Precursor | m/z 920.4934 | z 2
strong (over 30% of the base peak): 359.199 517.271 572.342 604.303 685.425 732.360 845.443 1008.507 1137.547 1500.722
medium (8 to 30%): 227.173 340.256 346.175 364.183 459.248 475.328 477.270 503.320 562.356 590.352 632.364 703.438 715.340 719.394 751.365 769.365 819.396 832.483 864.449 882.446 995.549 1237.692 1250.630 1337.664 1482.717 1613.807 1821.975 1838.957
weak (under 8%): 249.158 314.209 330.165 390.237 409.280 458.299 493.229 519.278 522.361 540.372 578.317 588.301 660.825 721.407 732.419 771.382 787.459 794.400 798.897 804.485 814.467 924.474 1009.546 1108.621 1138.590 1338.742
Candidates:
#1 LLIYSIEYLQSGTPSR | confident
Modifications: none | Error: -3.0 ppm | Backbone bonds with an ion: 11 of 15 | Neutral mass: 1838.972 Da | Stretches of unproven order: G12-T13, P14-R16
Ions assigned: 359.199 y3, 517.271 y5, 604.303 y6, 732.360 y7, 845.443 y8, 1008.507 y9, 1137.547 y10, 1250.630 y11, 1337.664 y12, 1500.722 y13, 1613.807 y14, 227.173 b2, 340.256 b3, 503.320 b4, 590.352 b5, 703.438 b6, 832.483 b7, 995.549 b8, 1108.621 b9, 715.340 y7-NH3, 660.825 y12-NH3(2+), 1482.717 y13-H2O, 798.897 y14-NH3(2+), 572.342 b5-H2O, 685.425 b6-H2O, 814.467 b7-H2O, 475.328 a4, 562.356 a5, 804.485 a7, 330.165 internal SIE, 346.175 internal IYS-H2O, 364.183 internal IYS, 390.237 internal LIY, 477.270 internal LIYS, 493.229 internal YSIE, 519.278 internal IEYL

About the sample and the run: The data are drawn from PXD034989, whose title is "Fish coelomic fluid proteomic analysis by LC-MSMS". Protein cleavage by trypsin. The experiment used timsTOF Pro as its mass spectrometer.